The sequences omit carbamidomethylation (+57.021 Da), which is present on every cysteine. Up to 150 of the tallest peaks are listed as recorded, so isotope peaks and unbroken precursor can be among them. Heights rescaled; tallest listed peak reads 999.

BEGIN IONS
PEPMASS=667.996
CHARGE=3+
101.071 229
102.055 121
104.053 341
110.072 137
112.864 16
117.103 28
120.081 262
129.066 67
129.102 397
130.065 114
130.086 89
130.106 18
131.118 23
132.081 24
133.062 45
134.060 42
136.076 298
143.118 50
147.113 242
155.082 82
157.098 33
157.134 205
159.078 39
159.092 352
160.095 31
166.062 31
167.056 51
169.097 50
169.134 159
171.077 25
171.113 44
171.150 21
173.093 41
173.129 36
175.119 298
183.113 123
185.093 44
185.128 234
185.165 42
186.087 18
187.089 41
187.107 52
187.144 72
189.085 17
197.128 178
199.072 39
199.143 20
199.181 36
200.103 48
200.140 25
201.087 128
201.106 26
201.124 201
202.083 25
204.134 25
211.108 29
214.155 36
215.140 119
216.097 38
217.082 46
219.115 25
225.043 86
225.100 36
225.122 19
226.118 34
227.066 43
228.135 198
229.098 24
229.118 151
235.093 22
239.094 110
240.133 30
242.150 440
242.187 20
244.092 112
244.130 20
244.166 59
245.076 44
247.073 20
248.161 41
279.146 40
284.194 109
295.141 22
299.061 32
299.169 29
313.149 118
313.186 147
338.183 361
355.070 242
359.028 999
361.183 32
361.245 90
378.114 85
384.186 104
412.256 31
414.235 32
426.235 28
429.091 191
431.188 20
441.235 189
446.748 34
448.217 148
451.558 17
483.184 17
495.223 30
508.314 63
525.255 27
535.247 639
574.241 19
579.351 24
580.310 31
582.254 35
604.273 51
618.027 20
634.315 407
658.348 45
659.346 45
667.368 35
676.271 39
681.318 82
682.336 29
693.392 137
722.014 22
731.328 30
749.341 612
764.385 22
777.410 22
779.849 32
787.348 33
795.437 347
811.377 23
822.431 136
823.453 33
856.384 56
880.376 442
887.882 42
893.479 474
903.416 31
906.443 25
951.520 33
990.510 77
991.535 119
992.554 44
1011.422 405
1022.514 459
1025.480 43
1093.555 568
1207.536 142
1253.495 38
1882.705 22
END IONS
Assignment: LAVQPSQAPVMMDVSSGER
Reliability: secure
Could also be: nothing close
Mods: none
Chemical formula: C83H140N24O29S2
Intensity explained: 32%
Source protein: Mitochondrial RNA binding protein (Tb08.26A17.830, D6XL11)
Taxon: Trypanosoma brucei
Observed mass: 2000.966 Da
Annotation:
- y(5), 535.25
- y(7), 749.34
- y(8), 880.38
- y(6), 634.32
- y(9), 1011.42
- b(8), 795.44
- immonium M, 104.05
- y(1), 175.12
- b(2), 185.13
- immonium Q, 101.07
- a(2), 157.13
- y(4), 448.22
- y(11), 1207.54
- immonium E, 102.06
- internal QPS, 313.15
- b(3), 284.19
- internal PSQA, 384.19
- internal MMD, 378.11
- y(11)++, 604.27
- y(4)-NH3++, 216.10
- y(15)-NH3++, 787.35
- y(3), 361.18
- b(4), 412.26
- internal PSQAPV, 580.31
- y(7)-H2O, 731.33
- internal AVQ, 299.17
- internal QPS-H2O, 295.14
- y(4)-NH3, 431.19

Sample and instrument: Sample organism: Trypanosoma brucei. Sample details: material: cells; time: bloodstream form. Cleaved with trypsin. Instrument of acquisition: Q Exactive. Fragments with a clear isotope pattern were recalculated as singly charged ions.